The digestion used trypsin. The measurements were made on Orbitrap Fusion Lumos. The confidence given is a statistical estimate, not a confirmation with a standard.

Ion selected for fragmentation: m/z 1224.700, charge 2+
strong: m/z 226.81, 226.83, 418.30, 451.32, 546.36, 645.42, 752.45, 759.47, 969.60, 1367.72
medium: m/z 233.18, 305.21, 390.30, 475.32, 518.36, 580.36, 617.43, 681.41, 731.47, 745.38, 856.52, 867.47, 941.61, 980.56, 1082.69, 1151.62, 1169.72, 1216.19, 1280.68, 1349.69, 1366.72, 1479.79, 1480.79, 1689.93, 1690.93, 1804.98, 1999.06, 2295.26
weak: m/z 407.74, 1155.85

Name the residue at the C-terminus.
The residue is lysine (K).

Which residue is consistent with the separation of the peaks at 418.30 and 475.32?
Subtraction gives 57.02, which matches the residue mass of glycine (G) (57.02).

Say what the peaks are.
- 305.21: cleaved tag
- 390.30: a1
- 418.30: b1
- 451.32: y1
- 475.32: b2
- 518.36: a3
- 546.36: b3
- 580.36: y2
- 617.43: a4
- 645.42: b4
- 681.41: y3
- 731.47: a5
- 752.45: y4
- 759.47: b5
- 856.52: b6
- 867.47: y5
- 941.61: a7
- 969.60: b7
- 980.56: y6
- 1082.69: b8
- 1151.62: y8
- 1169.72: b9
- 1216.19: precursor-NH3^2
- 1349.69: y10-NH3
- 1366.72: y10
- 1479.79: y11
- 1480.79: y11 13C
- 1689.93: y13
- 1690.93: y13 13C

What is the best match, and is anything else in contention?
#1 (+304.21)-IGAVNPILSQGNIDATEK(+304.21) (near certain, 99%)